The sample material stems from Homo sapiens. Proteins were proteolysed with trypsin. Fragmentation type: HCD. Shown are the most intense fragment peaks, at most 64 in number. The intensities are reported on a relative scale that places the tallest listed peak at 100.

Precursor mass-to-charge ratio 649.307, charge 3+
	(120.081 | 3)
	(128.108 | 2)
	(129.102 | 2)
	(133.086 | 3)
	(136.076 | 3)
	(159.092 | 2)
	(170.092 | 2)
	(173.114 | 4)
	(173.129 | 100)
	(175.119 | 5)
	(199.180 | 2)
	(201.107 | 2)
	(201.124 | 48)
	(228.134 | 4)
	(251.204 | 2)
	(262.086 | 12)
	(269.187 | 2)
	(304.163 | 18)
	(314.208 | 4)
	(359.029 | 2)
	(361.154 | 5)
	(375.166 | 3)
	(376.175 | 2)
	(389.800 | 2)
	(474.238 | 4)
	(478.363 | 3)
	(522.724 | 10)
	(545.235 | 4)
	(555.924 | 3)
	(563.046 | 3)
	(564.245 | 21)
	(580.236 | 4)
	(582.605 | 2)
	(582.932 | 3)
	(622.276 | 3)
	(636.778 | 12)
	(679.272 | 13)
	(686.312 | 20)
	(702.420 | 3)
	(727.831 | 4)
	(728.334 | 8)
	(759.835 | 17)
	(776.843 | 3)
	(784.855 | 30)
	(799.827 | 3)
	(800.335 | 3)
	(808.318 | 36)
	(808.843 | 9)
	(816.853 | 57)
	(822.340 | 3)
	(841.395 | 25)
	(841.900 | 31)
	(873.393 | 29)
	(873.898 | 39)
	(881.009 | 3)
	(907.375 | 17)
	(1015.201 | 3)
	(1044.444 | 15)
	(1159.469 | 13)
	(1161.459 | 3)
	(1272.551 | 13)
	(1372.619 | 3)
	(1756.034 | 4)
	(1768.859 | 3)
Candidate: SLINM[Oxidation]VLDHVEDMEER
Chance of being right: 0.99
Next best: none
Formula: C80H132N22O30S2 | Monoisotopic mass: 1944.8921 Da | Matched intensity: 85% | Bonds covered: 13 of 15 | From protein: DNA excision repair protein ERCC-6-like (ERCC6L, Q2NKX8) | Position in protein: 1098-1113 | Species: Homo sapiens | Residues the ladder does not order: S1-L2, M13-E14
Assignments: 175.119 [y1+], 304.163 [y2+], 564.245 [y4+], 679.272 [y5+], 808.318 [y6+], 907.375 [y7+], 1044.444 [y8+], 522.724 [y8++], 1159.469 [y9+], 580.236 [y9++], 1272.551 [y10+], 636.778 [y10++], 686.312 [y11++], 759.835 [y12++], 816.853 [y13++], 873.393 [y14++], 201.124 [b2+], 314.208 [b3+], 727.831 [y12-CH4SO++], 784.855 [y13-CH4SO++], 841.395 [y14-CH4SO++], 173.129 [a2+], 228.134 [IN internal], 262.086 [NM[Oxidation] internal], 361.154 [NM[Oxidation]V internal], 474.238 [INM[Oxidation]V internal], 841.900 [y14-CH4SO++ M+1], 873.898 [y14++ M+1]